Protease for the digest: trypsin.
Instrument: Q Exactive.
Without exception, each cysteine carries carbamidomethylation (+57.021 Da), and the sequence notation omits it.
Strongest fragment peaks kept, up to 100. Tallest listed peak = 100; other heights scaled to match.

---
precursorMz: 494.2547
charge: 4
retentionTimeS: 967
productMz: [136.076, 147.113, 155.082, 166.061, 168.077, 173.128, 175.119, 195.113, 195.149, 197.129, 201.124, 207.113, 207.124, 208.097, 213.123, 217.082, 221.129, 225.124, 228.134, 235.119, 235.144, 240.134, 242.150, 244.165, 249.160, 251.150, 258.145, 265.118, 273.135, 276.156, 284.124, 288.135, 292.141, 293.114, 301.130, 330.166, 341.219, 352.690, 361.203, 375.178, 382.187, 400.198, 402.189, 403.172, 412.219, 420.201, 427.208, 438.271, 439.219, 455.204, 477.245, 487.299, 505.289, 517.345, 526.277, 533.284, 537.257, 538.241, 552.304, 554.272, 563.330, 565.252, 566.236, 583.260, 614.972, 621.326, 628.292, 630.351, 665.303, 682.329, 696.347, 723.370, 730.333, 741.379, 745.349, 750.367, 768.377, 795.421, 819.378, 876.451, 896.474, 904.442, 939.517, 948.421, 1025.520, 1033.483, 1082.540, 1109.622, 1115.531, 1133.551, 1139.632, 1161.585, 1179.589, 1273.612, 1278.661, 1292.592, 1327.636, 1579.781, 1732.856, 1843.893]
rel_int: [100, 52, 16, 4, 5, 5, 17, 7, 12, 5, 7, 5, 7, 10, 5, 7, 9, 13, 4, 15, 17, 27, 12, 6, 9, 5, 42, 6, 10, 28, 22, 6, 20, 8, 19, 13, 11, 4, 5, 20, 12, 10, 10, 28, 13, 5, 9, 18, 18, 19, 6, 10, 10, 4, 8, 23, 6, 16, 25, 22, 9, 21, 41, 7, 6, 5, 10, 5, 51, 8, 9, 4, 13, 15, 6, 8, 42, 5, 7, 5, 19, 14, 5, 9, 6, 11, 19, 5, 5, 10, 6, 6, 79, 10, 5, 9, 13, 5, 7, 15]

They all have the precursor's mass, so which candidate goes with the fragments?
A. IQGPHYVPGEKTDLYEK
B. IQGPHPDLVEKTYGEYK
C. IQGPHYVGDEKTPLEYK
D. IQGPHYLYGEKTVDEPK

A, sequence IQGPHYVPGEKTDLYEK. b and y ions with a match: 15 for A, 6 for B, 10 for C and 7 for D.

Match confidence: almost certain
Fragment ions: 136.076: Imm-Y | 147.113: y1 | 225.124: b2-NH3 | 242.150: b2 | 258.145: y2-H2O | 276.156: y2 | 284.124: int(PGE) | 292.141: int(GPH) | 330.166: int(TDL) | 400.198: int(HYV) | 412.219: int(PGEK) | 420.201: int(QGPH) | 439.219: y3 | 455.204: int(GPHY) | 505.289: a5 | 533.284: b5 | 552.304: y4 | 628.292: int(PGEKTD) | 696.347: b6 | 750.367: y6-H2O | 768.377: y6 | 795.421: b7 | 896.474: y7 | 1025.520: y8 | 1082.540: y9 | 1161.585: y10-H2O | 1179.589: y10 | 1278.661: y11 | 1732.856: y15 | 1843.893: y16-NH3